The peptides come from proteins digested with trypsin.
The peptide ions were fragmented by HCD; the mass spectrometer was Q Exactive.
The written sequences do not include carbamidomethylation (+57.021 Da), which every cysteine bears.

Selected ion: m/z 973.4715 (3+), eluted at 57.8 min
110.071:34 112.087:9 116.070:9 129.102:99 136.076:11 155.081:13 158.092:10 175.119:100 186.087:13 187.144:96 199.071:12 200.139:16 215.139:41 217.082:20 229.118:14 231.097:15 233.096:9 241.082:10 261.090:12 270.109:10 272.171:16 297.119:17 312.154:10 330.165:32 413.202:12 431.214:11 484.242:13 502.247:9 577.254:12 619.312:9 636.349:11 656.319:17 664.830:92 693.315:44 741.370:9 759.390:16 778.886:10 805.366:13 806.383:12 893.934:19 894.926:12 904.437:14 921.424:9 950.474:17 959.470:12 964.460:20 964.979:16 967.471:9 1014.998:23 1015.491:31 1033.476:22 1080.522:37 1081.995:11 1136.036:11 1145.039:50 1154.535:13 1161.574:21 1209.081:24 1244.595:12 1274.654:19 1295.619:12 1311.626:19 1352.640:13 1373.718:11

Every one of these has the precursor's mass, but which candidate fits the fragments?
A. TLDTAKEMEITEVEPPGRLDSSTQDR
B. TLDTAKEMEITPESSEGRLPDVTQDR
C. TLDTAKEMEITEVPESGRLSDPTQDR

Option A. How many b and y ions match? 18 for A, 14 for B and 15 for C.

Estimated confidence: high, 99%
Peak annotations: [(112.087, "Imm-R-NH3"), (155.081, "int PG"), (158.092, "y1-NH3"), (175.119, "y1"), (187.144, "a2"), (199.071, "int DT-H2O"), (200.139, "int AK"), (215.139, "b2"), (217.082, "int DT"), (229.118, "int LD"), (231.097, "int TE"), (233.096, "int EM-CO"), (261.090, "int EM"), (312.154, "b3-H2O"), (330.165, "b3"), (413.202, "b4-H2O"), (431.214, "b4"), (484.242, "b5-H2O"), (502.247, "b5"), (636.349, "int PPGRLD"), (656.319, "y12-NH3 2+"), (664.830, "y12 2+"), (693.315, "y6"), (741.370, "b7-H2O"), (759.390, "b7"), (778.886, "y14 2+"), (893.934, "y16 2+"), (921.424, "y8"), (950.474, "y17 2+"), (967.471, "prec-H2O 3+"), (1014.998, "y18 2+"), (1015.491, "y18 2+ 13C"), (1080.522, "y19 2+"), (1136.036, "y20-H2O 2+"), (1145.039, "y20 2+"), (1209.081, "y21 2+"), (1244.595, "y22 2+"), (1311.626, "y12-NH3"), (1352.640, "y24 2+")]